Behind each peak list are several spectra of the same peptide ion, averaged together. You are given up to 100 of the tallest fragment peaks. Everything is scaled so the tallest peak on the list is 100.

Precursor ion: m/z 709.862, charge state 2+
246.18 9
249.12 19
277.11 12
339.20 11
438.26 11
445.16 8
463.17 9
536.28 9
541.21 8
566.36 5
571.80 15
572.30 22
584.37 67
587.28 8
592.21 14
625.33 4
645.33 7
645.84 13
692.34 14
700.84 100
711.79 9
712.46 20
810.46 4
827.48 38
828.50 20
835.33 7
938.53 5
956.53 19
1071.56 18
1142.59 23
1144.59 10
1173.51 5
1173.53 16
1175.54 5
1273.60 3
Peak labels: 246.18 = y2; 584.37 = y6; 712.46 = y7; 827.48 = y8; 956.53 = y9; 1071.56 = y10; 536.28 = y10++; 1142.59 = y11; 571.80 = y11++; 645.33 = y12++; 277.11 = b2; 463.17 = b4; 592.21 = b5; 835.33 = b7; 1173.53 = b11; 587.28 = b11++; 810.46 = y8-NH3; 938.53 = y9-H2O; 445.16 = b4-H2O; 249.12 = a2; 700.84 = parent-H2O++; 339.20 = int. PAGL; 438.26 = int. PAGLV; 828.50 = y8 isotope
Leading candidate: EFADEN(+0.98)KPAGLVK
ID confidence: 0.99
Share of listed intensity explained: 83%
From protein: Phosphoenolpyruvate carboxylase 1 (PEP1, P04711)
Residues the ladder does not order: P8-L11, V12-K13

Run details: The sample was prepared from Zea mays. Dissociation method: CID.